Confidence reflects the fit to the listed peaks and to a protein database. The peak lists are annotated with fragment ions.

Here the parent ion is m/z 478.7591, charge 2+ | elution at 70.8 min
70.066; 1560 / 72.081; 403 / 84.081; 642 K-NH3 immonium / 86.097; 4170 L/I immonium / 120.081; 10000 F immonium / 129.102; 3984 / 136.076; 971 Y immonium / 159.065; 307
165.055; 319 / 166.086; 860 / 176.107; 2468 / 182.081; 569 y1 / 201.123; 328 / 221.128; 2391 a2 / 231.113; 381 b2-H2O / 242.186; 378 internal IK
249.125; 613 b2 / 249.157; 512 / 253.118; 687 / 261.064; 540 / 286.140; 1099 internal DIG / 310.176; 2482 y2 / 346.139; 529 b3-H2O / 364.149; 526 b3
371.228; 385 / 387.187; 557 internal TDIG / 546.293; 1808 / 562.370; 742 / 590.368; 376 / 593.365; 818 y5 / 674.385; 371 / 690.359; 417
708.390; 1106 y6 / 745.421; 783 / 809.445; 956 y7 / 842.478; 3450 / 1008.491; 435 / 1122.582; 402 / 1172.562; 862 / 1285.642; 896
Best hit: FTDIGIKY
Match probability: 0.99
Formula: C46H69N9O13 | Error: +2.3 ppm | Backbone bonds with an ion: 5 of 7 | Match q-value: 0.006 | From protein: Probable guanine nucleotide exchange factor MCF2L2 (MCF2L2, Q86YR7) | Location: 145-152 | Species: Homo sapiens

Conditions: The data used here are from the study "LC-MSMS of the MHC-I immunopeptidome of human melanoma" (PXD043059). The sample comes from Homo sapiens. Sample conditions: extract: MHC class I immunoprecipitated peptides. Data were acquired on peptides that had not been treated with a protease. Measurements were performed with orbitrap as the instrument.